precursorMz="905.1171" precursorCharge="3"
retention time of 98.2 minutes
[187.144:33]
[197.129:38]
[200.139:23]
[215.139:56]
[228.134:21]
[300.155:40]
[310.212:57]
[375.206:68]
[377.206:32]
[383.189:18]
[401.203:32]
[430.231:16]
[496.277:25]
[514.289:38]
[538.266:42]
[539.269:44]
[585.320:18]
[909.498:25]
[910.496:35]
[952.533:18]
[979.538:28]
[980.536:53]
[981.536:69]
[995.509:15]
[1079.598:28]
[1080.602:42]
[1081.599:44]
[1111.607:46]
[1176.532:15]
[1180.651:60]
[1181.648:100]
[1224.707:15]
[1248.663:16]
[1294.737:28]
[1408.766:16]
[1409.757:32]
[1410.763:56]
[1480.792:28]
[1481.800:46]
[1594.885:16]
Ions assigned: 1248.66 (y10), 228.13 (b2), 200.14 (a2)
Top candidate: NLGM(ox)DVFNALNLM(ox)QNQEFLQTLK (confidence 60%)
Precursor neutral mass: 2712.329 Da

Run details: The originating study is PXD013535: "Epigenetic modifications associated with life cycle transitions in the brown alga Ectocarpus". The biological material was derived from Ectocarpus siliculosus. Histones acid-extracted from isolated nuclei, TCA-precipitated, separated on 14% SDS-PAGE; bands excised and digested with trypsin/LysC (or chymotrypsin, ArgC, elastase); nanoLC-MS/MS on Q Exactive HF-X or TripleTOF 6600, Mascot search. Recorded for this sample: strain: Ec32; material: histones from isolated nuclei; extract: acid-extracted histones, SDS-PAGE gel band, protease digest. Enzymatic digestion was performed using trypsin. MS2 spectra: HCD, acquired on Q Exactive HF-X.